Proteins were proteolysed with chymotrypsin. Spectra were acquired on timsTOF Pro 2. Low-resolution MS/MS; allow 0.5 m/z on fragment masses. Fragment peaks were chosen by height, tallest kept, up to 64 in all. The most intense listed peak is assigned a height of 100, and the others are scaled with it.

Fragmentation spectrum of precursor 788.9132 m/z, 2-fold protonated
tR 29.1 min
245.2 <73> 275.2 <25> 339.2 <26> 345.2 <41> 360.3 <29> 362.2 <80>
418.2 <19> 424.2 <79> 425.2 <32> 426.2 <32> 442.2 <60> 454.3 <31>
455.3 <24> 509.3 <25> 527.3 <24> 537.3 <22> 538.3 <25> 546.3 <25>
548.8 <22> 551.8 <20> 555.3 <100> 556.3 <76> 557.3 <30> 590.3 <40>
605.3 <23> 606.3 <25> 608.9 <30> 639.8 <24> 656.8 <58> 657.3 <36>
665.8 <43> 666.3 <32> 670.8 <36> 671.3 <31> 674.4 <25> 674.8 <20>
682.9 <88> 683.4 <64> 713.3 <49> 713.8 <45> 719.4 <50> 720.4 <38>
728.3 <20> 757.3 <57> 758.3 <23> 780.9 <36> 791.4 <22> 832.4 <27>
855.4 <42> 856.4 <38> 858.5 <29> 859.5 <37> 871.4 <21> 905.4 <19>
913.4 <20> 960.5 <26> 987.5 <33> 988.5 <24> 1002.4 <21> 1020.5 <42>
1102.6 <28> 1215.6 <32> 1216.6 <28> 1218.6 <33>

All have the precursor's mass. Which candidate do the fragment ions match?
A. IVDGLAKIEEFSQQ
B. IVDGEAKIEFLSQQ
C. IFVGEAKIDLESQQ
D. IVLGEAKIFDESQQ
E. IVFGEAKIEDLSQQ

Answer: E (IVFGEAKIEDLSQQ).

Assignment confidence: very strong, 99%
Interpreted peaks:
y2 275.2
b3 360.3
y3 362.2
b5 546.3
b10^2 551.8
y5 590.3
y12^2 682.9
y6 719.4
b7-17 728.3
y7 832.4
b8 858.5
y8 960.5
b9 987.5
b9 isotope 988.5
b10 1102.6
b11 1215.6
b11 isotope 1216.6